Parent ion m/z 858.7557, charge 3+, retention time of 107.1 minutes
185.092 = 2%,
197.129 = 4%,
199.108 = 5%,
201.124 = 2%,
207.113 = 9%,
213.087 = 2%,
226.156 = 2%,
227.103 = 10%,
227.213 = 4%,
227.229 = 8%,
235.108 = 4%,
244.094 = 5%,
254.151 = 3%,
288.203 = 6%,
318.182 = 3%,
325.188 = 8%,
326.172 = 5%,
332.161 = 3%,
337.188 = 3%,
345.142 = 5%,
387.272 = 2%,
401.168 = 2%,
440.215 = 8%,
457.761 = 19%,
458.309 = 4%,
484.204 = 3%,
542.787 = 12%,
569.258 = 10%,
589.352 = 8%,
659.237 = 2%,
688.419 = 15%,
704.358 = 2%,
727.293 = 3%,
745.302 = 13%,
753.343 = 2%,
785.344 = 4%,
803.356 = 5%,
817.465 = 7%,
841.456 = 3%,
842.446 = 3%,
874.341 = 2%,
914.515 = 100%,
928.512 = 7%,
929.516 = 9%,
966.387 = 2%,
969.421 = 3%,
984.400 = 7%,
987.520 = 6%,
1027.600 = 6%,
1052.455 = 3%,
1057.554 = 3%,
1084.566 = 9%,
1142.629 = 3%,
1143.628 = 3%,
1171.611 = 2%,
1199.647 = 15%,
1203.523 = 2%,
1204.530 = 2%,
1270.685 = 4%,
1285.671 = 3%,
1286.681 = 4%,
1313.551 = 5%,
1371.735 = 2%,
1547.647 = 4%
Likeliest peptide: SFPVQDEPSSETAGDIPEVMAVIR, near certain, 99%
Modifications: none; Molecular formula: C111H176N28O40S; Mass error: +5.2 ppm; Explained intensity: 68%; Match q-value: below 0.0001; Taxon: Danio rerio; Measured neutral mass: 2573.245 Da; Stretches of unproven order: S1-F2, V4-E7, P8-E11, I23-R24
Fragment annotation: y8 (914.515), y8^2 (457.761), y6 (688.419), y11 (1199.647), int PVQDE (569.258), int EP (227.103), a2 (207.113), int PVQ (325.188), int PVQD (440.215), y5 (589.352), y7 (817.465), y9 (1027.600), y2 (288.203), int EP-CO (199.108), int QD (244.094), b7 (803.356), int DIP (326.172), int TAGD (345.142), int PV (197.129), b2 (235.108), y12 (1270.685), b15 (1547.647), y4 (458.309), b7-H2O (785.344), b3 (332.161), y10+i (1143.628), y10 (1142.629), y3 (387.272), int EPSS (401.168), b11+i (1204.530), y13 (1371.735), b11 (1203.523), int PS (185.092)

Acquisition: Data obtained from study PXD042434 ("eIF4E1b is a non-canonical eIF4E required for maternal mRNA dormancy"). Species of origin: Danio rerio. Proteins were subjected to digestion with trypsin. Tandem mass spectra were obtained by HCD.